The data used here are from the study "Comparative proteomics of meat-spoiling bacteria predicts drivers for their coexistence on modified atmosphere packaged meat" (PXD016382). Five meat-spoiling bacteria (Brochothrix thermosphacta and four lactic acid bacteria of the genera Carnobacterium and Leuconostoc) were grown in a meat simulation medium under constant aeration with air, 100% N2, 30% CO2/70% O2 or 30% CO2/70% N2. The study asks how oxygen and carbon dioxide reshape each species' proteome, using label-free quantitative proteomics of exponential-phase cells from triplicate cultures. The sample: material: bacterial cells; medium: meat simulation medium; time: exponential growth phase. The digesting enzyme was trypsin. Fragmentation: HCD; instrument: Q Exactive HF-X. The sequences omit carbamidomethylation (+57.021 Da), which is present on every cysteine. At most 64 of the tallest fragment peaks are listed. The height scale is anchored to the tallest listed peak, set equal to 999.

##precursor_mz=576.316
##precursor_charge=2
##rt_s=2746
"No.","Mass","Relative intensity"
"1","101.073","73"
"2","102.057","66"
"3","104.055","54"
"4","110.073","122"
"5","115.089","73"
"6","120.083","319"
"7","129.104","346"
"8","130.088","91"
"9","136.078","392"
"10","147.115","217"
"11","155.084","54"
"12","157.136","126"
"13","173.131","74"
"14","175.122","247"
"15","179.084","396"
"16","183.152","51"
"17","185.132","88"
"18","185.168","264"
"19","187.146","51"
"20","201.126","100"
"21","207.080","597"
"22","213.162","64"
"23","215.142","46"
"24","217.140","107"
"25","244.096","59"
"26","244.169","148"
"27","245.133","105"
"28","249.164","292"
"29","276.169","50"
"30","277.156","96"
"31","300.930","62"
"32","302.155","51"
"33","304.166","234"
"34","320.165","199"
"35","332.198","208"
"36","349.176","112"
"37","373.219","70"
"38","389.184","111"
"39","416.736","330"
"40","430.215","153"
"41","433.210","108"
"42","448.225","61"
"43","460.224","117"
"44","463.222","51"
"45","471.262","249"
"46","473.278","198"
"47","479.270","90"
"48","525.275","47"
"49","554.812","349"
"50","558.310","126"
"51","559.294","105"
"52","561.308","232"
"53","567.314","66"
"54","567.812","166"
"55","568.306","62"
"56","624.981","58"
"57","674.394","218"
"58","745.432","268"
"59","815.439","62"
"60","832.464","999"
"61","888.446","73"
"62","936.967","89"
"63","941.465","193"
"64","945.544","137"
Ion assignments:
102.057	imm. E
136.078	imm. Y
157.136	int(AL-CO)
173.131	int(IS-CO)
175.122	y1
179.084	a1
185.132	int(AL)
201.126	int(IS)
207.080	b1
302.155	b2-H2O
304.166	y2
320.165	b2
373.219	y6++
389.184	b3-H2O
416.736	y7++
433.210	y3
460.224	b4-H2O
473.278	y8++
561.308	y4
567.314	precursor-H2O++
674.394	y5
745.432	y6
815.439	y7-NH3
832.464	y7
945.544	y8
Sequence: [Carbamyl]-YISALKEER
Assignment confidence: 85%
Modified residues: carbamylation on the N-terminus
Theoretical neutral mass: 1150.5982 Da
Share of listed intensity explained: 53%
Bond coverage: 8 of 8
Protein: 6-phosphogluconate dehydrogenase, decarboxylating (gndA, A0A1D2LDY5)
Location: 289-297
Species: Brochothrix thermosphacta
Measured neutral mass: 1150.617 Da